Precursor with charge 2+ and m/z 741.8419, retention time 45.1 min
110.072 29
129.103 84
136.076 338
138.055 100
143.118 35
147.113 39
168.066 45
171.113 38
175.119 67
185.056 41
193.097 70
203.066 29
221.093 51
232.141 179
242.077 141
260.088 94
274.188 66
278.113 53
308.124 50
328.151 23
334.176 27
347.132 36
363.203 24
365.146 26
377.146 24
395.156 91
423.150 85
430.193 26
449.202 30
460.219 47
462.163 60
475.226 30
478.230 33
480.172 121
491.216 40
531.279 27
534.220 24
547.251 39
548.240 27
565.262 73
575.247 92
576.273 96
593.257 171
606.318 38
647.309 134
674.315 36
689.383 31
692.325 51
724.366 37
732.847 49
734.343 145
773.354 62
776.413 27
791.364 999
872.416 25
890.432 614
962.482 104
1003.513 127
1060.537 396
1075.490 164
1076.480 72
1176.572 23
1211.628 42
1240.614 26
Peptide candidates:
  DSGYGLVGSATQDGR (confident)
Modifications: none; Theoretical neutral mass: 1481.6746 Da; Error: -3.6 ppm; Share of listed intensity explained: 77%; Backbone bonds with an ion: 12 of 14; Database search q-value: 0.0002; Residues the ladder does not order: D1-S2, Q12-D13
Fragment annotation: 791.364 = y8, 890.432 = y9, 1060.537 = y11, 136.076 = Y immonium, 232.141 = y2, 593.257 = b6, 734.343 = y7, 242.077 = b3-H2O, 647.309 = y6, 1003.513 = y10, 480.172 = b5, 576.273 = y5, 260.088 = b3, 575.247 = b6-H2O, 395.156 = a4, 423.150 = b4, 565.262 = a6, 193.097 = int GY-CO, 175.119 = y1, 773.354 = y8-H2O, 462.163 = b5-H2O, 278.113 = int GYG, 692.325 = b7, 221.093 = int GY, 308.124 = int SGY, 185.056 = b2-H2O, 171.113 = int GL, 674.315 = b7-H2O, 143.118 = int GL-CO, 475.226 = y4, 203.066 = b2, 334.176 = int YGL, 365.146 = int SGYG, 872.416 = y9-H2O

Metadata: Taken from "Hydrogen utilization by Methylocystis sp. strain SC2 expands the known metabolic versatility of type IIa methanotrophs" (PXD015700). The sample material stems from Methylocystis hydrogenophila. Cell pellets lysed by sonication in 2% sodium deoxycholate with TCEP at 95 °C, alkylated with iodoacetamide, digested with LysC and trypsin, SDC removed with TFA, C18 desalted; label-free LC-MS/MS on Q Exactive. Recorded for this sample: strain: SC2; material: cells. Digestion enzyme: trypsin. MS instrument: Q Exactive.